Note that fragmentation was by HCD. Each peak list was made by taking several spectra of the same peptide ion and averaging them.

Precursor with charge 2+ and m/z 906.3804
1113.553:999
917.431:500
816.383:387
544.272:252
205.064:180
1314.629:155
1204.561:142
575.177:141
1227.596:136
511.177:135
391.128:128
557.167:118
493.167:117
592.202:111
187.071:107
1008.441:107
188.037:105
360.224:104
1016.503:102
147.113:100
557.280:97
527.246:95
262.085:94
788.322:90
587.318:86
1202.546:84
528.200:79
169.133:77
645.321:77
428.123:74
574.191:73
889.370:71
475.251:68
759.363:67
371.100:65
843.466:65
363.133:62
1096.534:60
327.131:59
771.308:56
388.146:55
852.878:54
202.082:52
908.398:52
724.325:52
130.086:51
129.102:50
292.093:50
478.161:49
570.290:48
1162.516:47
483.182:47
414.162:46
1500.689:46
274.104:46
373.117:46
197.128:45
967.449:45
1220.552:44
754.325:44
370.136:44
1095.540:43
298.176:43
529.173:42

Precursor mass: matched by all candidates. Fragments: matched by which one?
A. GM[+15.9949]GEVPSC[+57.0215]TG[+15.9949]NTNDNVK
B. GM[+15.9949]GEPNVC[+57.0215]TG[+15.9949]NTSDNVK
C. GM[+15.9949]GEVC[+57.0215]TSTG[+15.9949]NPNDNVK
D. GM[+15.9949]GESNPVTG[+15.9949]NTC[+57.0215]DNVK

Option D. Ion matches (b and y): 6 for A, 6 for B, 7 for C and 11 for D.

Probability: 99%
Assigned peaks: 147.113 (y(1)); 360.224 (y(3)); 475.251 (y(4)); 1220.552 (y(11)); 205.064 (b(2)); 262.085 (b(3)); 391.128 (b(4)); 478.161 (b(5)); 592.202 (b(6)); 788.322 (b(8)); 889.370 (b(9)); 129.102 (y(1)-H2O); 130.086 (y(1)-NH3); 1202.546 (y(11)-H2O); 327.131 (b(4)-CH4SO); 373.117 (b(4)-H2O); 414.162 (b(5)-CH4SO); 528.200 (b(6)-CH4SO); 574.191 (b(6)-H2O); 575.177 (b(6)-NH3); 724.325 (b(8)-CH4SO); 363.133 (a(4)); 274.104 (int. GES); 298.176 (int. PVT); 388.146 (int. GESN)